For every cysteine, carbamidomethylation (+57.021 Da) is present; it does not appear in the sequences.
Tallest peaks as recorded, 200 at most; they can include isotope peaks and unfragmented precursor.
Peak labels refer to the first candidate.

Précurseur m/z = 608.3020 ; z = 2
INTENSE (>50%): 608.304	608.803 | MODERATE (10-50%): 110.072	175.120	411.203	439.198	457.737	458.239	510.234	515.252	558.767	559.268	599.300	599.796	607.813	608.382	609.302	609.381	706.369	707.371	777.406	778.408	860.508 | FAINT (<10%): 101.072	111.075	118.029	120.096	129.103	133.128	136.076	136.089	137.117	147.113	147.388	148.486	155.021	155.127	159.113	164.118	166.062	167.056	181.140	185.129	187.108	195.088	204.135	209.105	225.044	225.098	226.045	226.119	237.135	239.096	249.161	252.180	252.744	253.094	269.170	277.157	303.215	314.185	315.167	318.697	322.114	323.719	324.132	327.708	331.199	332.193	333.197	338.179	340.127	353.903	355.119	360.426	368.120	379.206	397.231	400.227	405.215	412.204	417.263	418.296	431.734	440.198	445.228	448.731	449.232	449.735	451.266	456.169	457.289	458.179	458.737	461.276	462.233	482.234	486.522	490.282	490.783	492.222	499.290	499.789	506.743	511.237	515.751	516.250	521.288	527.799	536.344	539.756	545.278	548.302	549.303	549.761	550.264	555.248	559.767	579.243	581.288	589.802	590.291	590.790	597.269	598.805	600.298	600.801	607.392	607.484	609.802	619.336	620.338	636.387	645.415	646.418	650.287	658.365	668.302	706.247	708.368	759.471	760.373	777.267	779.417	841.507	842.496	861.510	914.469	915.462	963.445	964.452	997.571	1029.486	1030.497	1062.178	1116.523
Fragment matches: y1 (175.120), y2 (303.215), y3 (417.263), y4 (548.302), y5 (619.336), y6 (706.369), y7 (777.406), y8 (914.469), y8²⁺ (457.737), y9 (1029.486), y9²⁺ (515.252), y10 (1116.523), y10²⁺ (558.767), b2 (187.108), b4 (439.198), b5 (510.234), b6 (597.269), b7 (668.302), y3-NH3 (400.227), y7-NH3 (760.373), y8-H2O²⁺ (448.731), y9-NH3²⁺ (506.743), y10-H2O²⁺ (549.761), b5-H2O (492.222), b7-H2O (650.287), a2 (159.113), a4 (411.203), a5 (482.234), precursor-H2O²⁺ (599.300), precursor²⁺ (608.304), int(HA) (209.105), int(DH-CO) (225.098), int(DH) (253.094), int(SDH-H2O) (322.114), int(DHA) (324.132), int(SDH) (340.127), int(AMNK) (445.228), immonium H (110.072), immonium H+i (111.075), a4+i (412.204), b4+i (440.198), y8²⁺+i (458.239), y8²⁺+2i (458.737), b5+i (511.237), y9²⁺+i (515.751), y9²⁺+2i (516.250), y4+i (549.303), y10-H2O²⁺+i (550.264), y10²⁺+i (559.268), y10²⁺+2i (559.767), precursor-H2O²⁺+i (599.796), precursor-H2O²⁺+2i (600.298), precursor-H2O²⁺+3i (600.801), precursor²⁺+i (608.803), precursor²⁺+2i (609.302), precursor²⁺+3i (609.802), y5+i (620.338), y6+i (707.371), y6+2i (708.368), y7+i (778.408), y7+2i (779.417), y9+i (1030.497)
Putative peptide: VSDHASAMNKR
Confidence in the match: firm
Chemical formula: C48H82N18O17S; Monoisotopic mass: 1214.5826 Da; Mass error: +5.6 ppm; Backbone bonds with an ion: 10 of 10; From protein: Neutral amino acid transporter 9 (SLC38A9, Q8NBW4); Protein positions: 57-67; Organism: Homo sapiens; Measured neutral mass: 1214.589 Da; Residues the ladder does not order: none

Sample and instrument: The material is from Homo sapiens. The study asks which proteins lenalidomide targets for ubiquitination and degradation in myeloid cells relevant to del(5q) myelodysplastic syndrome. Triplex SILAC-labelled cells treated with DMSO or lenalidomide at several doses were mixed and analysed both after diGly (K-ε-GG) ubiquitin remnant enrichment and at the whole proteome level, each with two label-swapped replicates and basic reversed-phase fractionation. Recorded for this sample: extract: whole proteome; method: triplex SILAC (light/medium/heavy), basic reversed-phase fractionation, Q Exactive; silac mix: light DMSO, medium lenalidomide 1 uM, heavy lenalidomide 10 uM; fraction: 13. The enzyme used for digestion was trypsin. MS/MS fragmentation: HCD.